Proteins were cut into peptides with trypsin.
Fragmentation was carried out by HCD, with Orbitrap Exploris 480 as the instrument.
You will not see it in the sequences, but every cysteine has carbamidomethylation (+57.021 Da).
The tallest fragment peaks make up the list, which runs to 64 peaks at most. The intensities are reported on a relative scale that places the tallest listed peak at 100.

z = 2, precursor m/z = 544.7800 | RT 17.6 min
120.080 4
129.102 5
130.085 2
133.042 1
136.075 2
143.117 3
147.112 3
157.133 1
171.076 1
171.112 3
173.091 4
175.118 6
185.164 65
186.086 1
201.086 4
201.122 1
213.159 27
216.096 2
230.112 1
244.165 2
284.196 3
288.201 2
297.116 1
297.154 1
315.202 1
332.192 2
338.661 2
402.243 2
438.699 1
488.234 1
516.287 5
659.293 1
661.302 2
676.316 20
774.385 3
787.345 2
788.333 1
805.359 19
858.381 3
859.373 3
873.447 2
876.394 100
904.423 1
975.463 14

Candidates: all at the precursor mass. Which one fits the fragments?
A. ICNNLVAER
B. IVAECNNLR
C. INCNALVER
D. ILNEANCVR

Option: B; peptide: IVAECNNLR.

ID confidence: confident
Ions assigned:
immonium C(cam)	133.042
VA-CO internal	143.117
VA internal	171.112
AE-CO internal	173.091
y1	175.118
a2	185.164
AE internal	201.086
b2	213.159
b3	284.196
y2	288.201
y5++	338.661
y3	402.243
y7++	438.699
y8++	488.234
y4	516.287
y5-NH3	659.293
y5	676.316
y6-H2O	787.345
y6-NH3	788.333
y6	805.359
y7-H2O	858.381
y7-NH3	859.373
y7	876.394
y8	975.463